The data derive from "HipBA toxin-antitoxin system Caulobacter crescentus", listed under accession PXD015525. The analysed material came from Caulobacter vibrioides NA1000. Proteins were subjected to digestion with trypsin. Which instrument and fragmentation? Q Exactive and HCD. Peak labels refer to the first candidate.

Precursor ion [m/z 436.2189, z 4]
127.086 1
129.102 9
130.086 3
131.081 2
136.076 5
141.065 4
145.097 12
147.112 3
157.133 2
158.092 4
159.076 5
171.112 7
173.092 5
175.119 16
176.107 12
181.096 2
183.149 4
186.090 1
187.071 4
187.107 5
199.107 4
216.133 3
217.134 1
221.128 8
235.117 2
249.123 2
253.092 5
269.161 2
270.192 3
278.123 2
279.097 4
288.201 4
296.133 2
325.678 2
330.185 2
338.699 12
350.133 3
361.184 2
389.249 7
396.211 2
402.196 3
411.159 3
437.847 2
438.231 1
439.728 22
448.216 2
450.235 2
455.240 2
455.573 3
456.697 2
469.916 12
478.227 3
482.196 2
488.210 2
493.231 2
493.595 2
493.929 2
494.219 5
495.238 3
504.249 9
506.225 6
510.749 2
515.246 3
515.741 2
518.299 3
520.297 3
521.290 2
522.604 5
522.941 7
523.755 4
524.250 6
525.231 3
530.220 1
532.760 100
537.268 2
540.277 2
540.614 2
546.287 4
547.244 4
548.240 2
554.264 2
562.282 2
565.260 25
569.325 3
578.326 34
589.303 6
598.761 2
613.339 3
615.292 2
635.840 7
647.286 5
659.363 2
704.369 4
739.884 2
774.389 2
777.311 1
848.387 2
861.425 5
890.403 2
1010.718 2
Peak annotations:
ion	m/z
imm. Y	136.076
y1-NH3+	158.092
DA-CO internal	159.076
IG internal	171.112
y1+	175.119
b3-H2O++	181.096
DA internal	187.071
b2-NH3+	199.107
b2+	216.133
y2-H2O+	270.192
YD internal	279.097
y2+	288.201
y5-NH3++	330.185
y5++	338.699
YDA internal	350.133
b3-H2O+	361.184
y3+	389.249
y6++	396.211
y7++	439.728
KYDA internal	478.227
ESDR internal	488.210
b4+	494.219
y8-H2O++	495.238
y8++	504.249
y9-H2O++	523.755
y9-NH3++	524.250
y9++	532.760
a5+	537.268
b5-H2O+	547.244
b5+	565.260
y10++	589.303
y5-NH3+	659.363
y6-NH3+	774.389
y7-NH3+	861.425
ID: SKYDAIGESDRMTLR
Estimated confidence: 99%
Modifications: none
Elemental formula: C72H120N22O26S
Precursor error: +0.0 ppm
Intensity explained: 54%
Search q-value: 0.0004
Protein: Methyltransferase (CCNA_02340, A0A0H3CA74)
Protein positions: 261-275
Species: Caulobacter vibrioides
Observed mass: 1740.846 Da